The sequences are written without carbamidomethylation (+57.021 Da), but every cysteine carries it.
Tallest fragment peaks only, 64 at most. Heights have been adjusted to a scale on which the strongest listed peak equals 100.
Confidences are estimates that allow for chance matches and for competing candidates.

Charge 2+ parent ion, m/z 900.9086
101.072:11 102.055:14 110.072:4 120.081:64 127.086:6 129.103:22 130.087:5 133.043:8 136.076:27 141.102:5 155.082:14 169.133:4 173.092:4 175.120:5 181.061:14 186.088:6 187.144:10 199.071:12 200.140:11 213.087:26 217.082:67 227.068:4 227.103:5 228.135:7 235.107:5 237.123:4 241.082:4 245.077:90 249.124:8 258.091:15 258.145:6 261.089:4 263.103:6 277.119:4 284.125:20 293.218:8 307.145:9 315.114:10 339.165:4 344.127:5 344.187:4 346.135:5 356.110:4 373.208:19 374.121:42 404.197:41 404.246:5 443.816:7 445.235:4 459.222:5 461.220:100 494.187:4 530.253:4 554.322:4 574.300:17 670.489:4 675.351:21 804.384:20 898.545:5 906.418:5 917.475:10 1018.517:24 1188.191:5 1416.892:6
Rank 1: DEEFDFTIETLGPCK
Reliability: 99%
Modifications: only the fixed ones | Monoisotopic mass: 1799.7924 Da | Share of listed intensity explained: 69% | Bond coverage: 10 of 14 | Observed mass: 1799.803 Da | Order taken from the database: D1-E2, F4-F6, C14-K15
Marked peaks: y2 307.145, y3 404.197, y4 461.220, y5 574.300, y6 675.351, y7 804.384, y8 917.475, y9 1018.517, b2 245.077, b3 374.121, y1-H2O 129.103, y1-NH3 130.087, b2-H2O 227.068, b3-H2O 356.110, a2 217.082, GP-CO internal 127.086, GP internal 155.082, FD-CO internal 235.107, FT internal 249.124, PC internal 258.091, FD internal 263.103, EF internal 277.119, GPC internal 315.114, imm. E 102.055, imm. F 120.081, imm. C(cam) 133.043

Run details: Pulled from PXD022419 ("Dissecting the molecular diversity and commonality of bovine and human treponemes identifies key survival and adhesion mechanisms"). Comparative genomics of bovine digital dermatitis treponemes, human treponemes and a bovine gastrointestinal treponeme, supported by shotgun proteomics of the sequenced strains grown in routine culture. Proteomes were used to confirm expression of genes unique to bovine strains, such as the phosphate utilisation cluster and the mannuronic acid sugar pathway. Conditions of this sample: material: cell pellet. The protein sample was treated with trypsin for digestion. Measurements were performed with Q Exactive as the instrument.